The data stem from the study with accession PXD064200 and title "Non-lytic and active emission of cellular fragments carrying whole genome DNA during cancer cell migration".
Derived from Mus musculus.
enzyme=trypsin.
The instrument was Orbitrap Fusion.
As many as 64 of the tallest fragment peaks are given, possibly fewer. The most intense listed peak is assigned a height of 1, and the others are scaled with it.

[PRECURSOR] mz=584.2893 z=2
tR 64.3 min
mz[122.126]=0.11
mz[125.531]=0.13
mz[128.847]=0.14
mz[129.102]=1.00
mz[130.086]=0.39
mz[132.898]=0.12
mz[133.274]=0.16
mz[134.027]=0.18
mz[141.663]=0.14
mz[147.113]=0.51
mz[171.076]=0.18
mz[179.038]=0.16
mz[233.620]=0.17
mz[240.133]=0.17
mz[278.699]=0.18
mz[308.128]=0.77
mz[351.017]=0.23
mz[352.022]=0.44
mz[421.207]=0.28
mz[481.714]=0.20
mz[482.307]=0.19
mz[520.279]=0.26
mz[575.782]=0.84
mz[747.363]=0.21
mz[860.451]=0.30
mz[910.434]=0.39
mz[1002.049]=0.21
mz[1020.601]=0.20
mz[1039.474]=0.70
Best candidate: KENFEVLC[+58.0055]K [confident]
Modified residues: carboxymethylation on C8
Calculated mass: 1166.5642 Da
Cleavages seen: 6 of 8
From protein: Serotransferrin (TF, Q29443)
Location: 582-590
Organism: Bos taurus
Observed mass: 1166.564 Da
Residues the ladder does not order: N3-E5
Fragment ions: 129.102 = y1-H2O; 575.782 = parent-NH3++; 308.128 = y2; 1039.474 = y8; 147.113 = y1; 910.434 = y7; 130.086 = y1-NH3; 860.451 = b7; 421.207 = y3; 520.279 = y4; 747.363 = b6; 240.133 = b2-H2O